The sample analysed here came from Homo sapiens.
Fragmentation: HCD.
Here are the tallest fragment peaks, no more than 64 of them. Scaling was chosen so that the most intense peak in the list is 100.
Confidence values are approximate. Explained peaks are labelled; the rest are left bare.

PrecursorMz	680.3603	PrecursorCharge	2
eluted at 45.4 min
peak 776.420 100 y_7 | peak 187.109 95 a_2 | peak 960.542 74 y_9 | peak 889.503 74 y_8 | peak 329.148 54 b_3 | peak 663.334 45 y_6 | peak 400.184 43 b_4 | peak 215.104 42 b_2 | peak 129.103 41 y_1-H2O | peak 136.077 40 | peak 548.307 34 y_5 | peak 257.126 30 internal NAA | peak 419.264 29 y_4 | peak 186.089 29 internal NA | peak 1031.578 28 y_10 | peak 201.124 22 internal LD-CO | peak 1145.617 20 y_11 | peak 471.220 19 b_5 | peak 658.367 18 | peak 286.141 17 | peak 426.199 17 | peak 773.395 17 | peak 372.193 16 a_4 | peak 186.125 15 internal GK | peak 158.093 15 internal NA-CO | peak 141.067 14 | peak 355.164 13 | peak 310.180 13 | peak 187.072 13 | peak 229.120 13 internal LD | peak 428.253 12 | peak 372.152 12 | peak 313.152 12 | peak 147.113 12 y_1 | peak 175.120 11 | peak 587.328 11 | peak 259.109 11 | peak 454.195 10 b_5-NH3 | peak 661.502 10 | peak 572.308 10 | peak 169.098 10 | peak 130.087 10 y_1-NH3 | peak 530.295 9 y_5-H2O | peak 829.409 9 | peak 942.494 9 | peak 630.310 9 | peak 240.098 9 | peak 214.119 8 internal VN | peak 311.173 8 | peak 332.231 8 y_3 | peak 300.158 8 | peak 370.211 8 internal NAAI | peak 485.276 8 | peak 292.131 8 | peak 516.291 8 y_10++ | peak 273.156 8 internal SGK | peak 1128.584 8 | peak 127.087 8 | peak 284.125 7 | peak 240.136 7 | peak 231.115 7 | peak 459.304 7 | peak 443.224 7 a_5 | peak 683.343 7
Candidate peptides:
#1 DVNAAILDESGKK - 0.99
Mods: none
Chemical formula: C57H98N16O22
Calculated mass: 1358.7042 Da
Explained intensity: 71%
Bonds covered: 10 of 12
Protein: Protein disulfide-isomerase A4 (PDIA4, P13667)
Observed mass: 1358.706 Da
Residues the ladder does not order: D1-V2, G11-K12